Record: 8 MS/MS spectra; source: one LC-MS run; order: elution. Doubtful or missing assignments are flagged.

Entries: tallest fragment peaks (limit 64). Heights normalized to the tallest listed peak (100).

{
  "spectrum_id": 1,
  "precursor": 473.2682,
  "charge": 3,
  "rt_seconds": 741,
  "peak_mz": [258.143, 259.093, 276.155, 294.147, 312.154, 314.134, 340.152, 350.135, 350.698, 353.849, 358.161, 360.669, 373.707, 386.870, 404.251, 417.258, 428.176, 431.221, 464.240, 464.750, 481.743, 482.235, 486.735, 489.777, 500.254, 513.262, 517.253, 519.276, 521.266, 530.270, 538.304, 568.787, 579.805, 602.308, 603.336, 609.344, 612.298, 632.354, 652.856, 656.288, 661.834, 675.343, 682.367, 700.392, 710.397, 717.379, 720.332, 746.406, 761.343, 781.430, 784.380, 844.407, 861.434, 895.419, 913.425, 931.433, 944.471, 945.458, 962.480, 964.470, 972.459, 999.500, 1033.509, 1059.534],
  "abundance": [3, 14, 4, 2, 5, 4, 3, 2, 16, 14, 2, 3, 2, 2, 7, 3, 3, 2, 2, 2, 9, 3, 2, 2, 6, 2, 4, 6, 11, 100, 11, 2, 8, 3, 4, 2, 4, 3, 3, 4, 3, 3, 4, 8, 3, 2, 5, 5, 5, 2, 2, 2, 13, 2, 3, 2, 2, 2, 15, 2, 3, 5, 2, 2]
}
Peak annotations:
489.777 → y_10++
538.304 → y_11++
609.344 → y_13++
652.856 → y_14++
682.367 → y_7
Hits: {"LSAAPPKAPANRPGA": "60%", "none of these": "40%"}

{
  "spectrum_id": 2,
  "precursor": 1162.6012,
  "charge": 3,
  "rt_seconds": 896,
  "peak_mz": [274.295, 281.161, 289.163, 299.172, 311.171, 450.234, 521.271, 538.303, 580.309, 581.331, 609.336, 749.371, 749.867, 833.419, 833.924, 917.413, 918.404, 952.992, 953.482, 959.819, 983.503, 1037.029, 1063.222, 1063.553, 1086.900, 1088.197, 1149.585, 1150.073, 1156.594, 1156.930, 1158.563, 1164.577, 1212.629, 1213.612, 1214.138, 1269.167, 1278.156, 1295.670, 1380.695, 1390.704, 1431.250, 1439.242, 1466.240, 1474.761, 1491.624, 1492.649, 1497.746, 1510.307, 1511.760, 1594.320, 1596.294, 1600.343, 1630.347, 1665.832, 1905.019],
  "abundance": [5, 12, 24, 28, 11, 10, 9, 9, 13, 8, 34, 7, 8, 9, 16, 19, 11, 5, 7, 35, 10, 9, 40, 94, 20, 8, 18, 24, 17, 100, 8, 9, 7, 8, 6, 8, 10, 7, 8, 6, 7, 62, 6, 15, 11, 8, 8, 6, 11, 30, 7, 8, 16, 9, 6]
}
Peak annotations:
281.161 → b_3-H2O
289.163 → y_2
299.172 → b_3
311.171 → int APAA
450.234 → b_5-NH3
521.271 → b_6-NH3
538.303 → b_6
580.309 → int PPEQK
609.336 → b_7
749.371 → y_16++
749.867 → y_16++ isotope
833.419 → y_18++
833.924 → y_18++ isotope
917.413 → y_10
952.992 → y_21++
1037.029 → y_23++
1063.222 → y_34+++
1063.553 → y_34+++ isotope
1086.900 → y_35+++
1149.585 → y_25++
1156.594 → p-H2O+++
1156.930 → p-NH3+++
1213.612 → y_26++
1214.138 → b_26++
1269.167 → y_27-NH3++
1390.704 → y_29++
1439.242 → y_30++
1466.240 → y_31-NH3++
1474.761 → y_31++
1497.746 → y_16
1594.320 → y_34++
1665.832 → y_18
Hits: {"QVAPAAAPPEQKPQPAPAAPAPQAAAK[Methyl]PASSGGGDNR": "35%", "none of these": "65%"}

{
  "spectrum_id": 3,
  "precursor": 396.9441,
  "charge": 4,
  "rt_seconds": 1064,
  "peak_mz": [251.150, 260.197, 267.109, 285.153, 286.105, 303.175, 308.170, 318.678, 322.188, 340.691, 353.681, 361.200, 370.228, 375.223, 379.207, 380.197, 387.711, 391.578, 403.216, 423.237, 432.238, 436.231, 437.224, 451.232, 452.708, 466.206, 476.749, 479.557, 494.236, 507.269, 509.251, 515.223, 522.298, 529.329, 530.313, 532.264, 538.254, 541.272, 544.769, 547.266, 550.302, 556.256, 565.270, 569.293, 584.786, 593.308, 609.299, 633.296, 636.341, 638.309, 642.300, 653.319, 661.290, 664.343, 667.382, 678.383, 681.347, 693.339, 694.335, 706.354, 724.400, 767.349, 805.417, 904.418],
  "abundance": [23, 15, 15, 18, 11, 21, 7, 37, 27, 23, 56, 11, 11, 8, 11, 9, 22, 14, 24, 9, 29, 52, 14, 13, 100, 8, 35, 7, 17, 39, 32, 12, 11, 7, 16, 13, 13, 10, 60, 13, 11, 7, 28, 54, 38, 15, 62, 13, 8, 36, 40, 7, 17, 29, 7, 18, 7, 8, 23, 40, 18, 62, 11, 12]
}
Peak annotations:
285.153 → y_4++
353.681 → y_5++
361.200 → y_2
403.216 → y_6++
432.238 → y_3
476.749 → y_7++
532.264 → y_8-H2O++
541.272 → y_8++
569.293 → y_4
584.786 → y_9++
633.296 → y_10-H2O++
642.300 → y_10++
706.354 → y_5
805.417 → y_6
Hits: {"LSTDSEFVHHAWR": "99%"}
Monoisotopic mass: 1583.7481 Da
Intensity explained: 27%
Cleavage: one end was not made by the enzyme

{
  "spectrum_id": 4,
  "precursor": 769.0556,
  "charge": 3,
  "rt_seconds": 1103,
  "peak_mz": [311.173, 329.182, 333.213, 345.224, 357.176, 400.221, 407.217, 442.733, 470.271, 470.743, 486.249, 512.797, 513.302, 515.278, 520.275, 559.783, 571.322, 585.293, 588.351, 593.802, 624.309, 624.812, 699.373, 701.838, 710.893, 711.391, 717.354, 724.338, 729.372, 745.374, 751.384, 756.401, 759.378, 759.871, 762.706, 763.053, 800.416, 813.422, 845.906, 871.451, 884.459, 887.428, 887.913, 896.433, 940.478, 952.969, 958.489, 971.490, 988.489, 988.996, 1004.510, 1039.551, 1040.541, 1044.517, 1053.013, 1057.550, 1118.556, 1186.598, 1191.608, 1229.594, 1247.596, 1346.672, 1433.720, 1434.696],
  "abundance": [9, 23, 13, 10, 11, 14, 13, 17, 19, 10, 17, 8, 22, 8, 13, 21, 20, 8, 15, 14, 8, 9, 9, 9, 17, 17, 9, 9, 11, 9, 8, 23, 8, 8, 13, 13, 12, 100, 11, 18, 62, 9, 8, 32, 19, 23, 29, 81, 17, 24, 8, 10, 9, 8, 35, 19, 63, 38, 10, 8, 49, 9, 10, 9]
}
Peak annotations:
311.173 → b_3-H2O
329.182 → b_3
333.213 → y_3
400.221 → b_4
407.217 → y_8++
442.733 → y_9++
470.271 → y_4
470.743 → b_10-H2O++
486.249 → y_10++
513.302 → b_5
520.275 → b_11-H2O++
559.783 → y_11++
571.322 → y_5
585.293 → b_12-NH3++
593.802 → b_12++
624.309 → y_12++
624.812 → y_12++ isotope
699.373 → y_6
701.838 → b_14-H2O++
717.354 → y_14++
729.372 → b_7
756.401 → y_7
763.053 → p-NH3+++
800.416 → b_8
813.422 → y_8
845.906 → y_17++
871.451 → b_9
884.459 → y_9
887.428 → y_18-H2O++
887.913 → y_18-NH3++
896.433 → y_18++
940.478 → b_10-H2O
952.969 → y_19++
958.489 → b_10
971.490 → y_10
988.489 → y_20++
988.996 → y_20++ isotope
1039.551 → b_11-H2O
1053.013 → y_21++
1057.550 → b_11
1118.556 → y_11
1186.598 → b_12
1229.594 → y_12-H2O
1247.596 → y_12
1346.672 → y_13
1433.720 → y_14
Hits: {"AKEALTDAASVEFSAGGQTHSVK picked at isotope +1": "99%"}
Monoisotopic mass: 2303.1394 Da
Intensity explained: 85%

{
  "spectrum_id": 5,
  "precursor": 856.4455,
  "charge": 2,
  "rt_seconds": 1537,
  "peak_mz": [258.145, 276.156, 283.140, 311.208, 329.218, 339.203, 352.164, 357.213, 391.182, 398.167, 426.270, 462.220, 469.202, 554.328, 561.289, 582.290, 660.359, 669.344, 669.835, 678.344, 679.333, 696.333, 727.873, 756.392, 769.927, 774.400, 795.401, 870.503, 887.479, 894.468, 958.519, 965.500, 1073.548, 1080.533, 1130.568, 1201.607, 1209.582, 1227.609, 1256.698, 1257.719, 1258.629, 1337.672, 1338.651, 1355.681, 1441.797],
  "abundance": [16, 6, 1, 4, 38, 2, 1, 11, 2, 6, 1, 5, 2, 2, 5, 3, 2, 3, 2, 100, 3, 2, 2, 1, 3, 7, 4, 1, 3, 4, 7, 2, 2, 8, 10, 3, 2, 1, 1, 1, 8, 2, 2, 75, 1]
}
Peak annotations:
258.145 → b_3
276.156 → y_2
283.140 → int PGAG
329.218 → a_4
339.203 → b_4-H2O
357.213 → b_4
391.182 → y_3
398.167 → int PGAGD
426.270 → int INVV
462.220 → y_4
469.202 → int PGAGDA
561.289 → y_5
660.359 → y_6
669.344 → y_14-H2O++
669.835 → y_14-NH3++
678.344 → y_14++
727.873 → y_15++
756.392 → y_16++
774.400 → y_7
887.479 → y_8
958.519 → y_9
1073.548 → y_10
1130.568 → y_11
1201.607 → y_12
1258.629 → y_13
1337.672 → y_14-H2O
1338.651 → y_14-NH3
1355.681 → y_14
Hits: {"LSGVPGAGDAINVVADEK": "99%"}
Monoisotopic mass: 1710.8788 Da
Intensity explained: 88%
Cleavage: one end was not made by the enzyme

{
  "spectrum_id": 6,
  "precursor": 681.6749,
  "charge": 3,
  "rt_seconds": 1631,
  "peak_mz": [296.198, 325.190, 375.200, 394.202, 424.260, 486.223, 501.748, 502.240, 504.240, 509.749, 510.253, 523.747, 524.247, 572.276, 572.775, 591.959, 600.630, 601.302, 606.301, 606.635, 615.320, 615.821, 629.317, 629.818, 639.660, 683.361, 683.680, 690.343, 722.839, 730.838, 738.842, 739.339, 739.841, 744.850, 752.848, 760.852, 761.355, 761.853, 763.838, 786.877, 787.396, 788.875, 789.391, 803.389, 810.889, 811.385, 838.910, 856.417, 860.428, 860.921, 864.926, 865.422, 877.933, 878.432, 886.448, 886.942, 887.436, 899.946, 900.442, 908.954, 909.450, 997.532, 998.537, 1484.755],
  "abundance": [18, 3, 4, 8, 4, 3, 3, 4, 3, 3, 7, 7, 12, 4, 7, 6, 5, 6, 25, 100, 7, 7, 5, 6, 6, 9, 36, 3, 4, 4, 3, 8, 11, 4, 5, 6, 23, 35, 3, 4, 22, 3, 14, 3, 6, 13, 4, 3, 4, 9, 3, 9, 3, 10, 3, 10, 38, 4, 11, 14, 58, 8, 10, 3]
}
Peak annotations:
325.190 → b_4
375.200 → y_3
394.202 → y_7++
424.260 → b_5
504.240 → y_4
690.343 → y_6
760.852 → y_14++
787.396 → y_7
997.532 → y_9
998.537 → y_9 isotope
Hits: {"AGVPVVPGTTEPIPSVEEAR with a calcium ion in place of two protons (+37.947 Da); the site is not settled": "40%", "none of these": "60%"}

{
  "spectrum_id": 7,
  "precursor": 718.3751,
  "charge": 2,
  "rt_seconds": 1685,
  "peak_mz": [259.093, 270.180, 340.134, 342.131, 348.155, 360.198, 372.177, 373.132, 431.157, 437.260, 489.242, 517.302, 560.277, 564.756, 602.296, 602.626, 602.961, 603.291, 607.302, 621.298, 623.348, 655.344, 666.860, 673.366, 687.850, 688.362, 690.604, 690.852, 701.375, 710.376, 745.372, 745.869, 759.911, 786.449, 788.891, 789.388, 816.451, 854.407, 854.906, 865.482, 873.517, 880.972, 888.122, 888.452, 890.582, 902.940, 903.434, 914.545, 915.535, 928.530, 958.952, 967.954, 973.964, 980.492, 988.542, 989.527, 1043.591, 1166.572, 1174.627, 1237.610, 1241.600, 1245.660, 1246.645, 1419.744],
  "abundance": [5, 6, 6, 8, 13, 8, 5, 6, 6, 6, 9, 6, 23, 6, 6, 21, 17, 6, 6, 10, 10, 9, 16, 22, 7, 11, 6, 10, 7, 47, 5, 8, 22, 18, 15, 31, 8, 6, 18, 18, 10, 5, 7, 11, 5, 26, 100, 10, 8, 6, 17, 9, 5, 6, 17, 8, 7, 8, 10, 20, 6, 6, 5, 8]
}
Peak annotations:
270.180 → b_3
655.344 → y_6
865.482 → y_8
1166.572 → y_11
1237.610 → y_12
Hits: {"VVAGEDPITHLGLD": "90%"}
Monoisotopic mass: 1434.7355 Da
Intensity explained: 8%
Cleavage: one end was not made by the enzyme

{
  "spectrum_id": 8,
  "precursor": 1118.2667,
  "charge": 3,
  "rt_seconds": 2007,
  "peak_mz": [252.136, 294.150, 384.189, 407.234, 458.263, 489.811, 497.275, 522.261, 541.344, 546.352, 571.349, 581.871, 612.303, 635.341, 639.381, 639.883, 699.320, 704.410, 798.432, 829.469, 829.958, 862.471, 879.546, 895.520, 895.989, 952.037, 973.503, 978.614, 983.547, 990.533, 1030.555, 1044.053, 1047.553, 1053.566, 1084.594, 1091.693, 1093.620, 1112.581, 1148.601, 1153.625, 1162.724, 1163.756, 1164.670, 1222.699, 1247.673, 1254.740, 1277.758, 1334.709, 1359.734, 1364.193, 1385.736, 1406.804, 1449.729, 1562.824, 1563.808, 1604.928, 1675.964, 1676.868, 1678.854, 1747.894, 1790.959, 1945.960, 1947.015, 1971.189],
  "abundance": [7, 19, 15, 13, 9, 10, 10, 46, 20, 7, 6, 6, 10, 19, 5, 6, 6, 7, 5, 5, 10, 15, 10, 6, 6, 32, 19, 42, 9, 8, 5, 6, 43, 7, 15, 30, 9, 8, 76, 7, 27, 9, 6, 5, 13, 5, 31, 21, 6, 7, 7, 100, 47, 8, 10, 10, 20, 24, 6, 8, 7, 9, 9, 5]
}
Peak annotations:
294.150 → y_2
384.189 → int PTAN
407.234 → y_3
458.263 → y_4-CH4SO
489.811 → b_9++
497.275 → int PTANL
522.261 → y_4
541.344 → b_5
546.352 → b_10++
571.349 → y_5-CH4SO
581.871 → b_11++
612.303 → int PTANLD
635.341 → y_5
639.381 → b_12++
639.883 → b_12++ isotope
829.469 → b_16-H2O++
829.958 → b_16-NH3++
862.471 → y_7
879.546 → b_8
952.037 → b_18++
973.503 → y_18++
978.614 → b_9
990.533 → y_8
1044.053 → b_20-H2O++
1047.553 → y_9
1091.693 → b_10
1148.601 → y_10
1162.724 → b_11
1247.673 → y_11
1277.758 → b_12
1334.709 → y_12
1385.736 → y_13-CH4SO
1406.804 → b_13
1449.729 → y_13
1562.824 → y_14
1675.964 → b_16
1676.868 → y_15
1747.894 → y_16
Hits: {"ALVTRPQLVLADEPTANLDSVTGQNIIDLM[Oxidation]K picked at isotope +1": "98%"}
Monoisotopic mass: 3350.7756 Da
Intensity explained: 81%

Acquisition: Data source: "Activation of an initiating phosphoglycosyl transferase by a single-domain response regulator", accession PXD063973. Sampled organism(s): Myxococcus xanthus DK 1622. Conditions of this sample: strain: DK1622 background; material: cells. Proteolysis: trypsin. Precursors were fragmented using HCD; instrument: Orbitrap Exploris 480.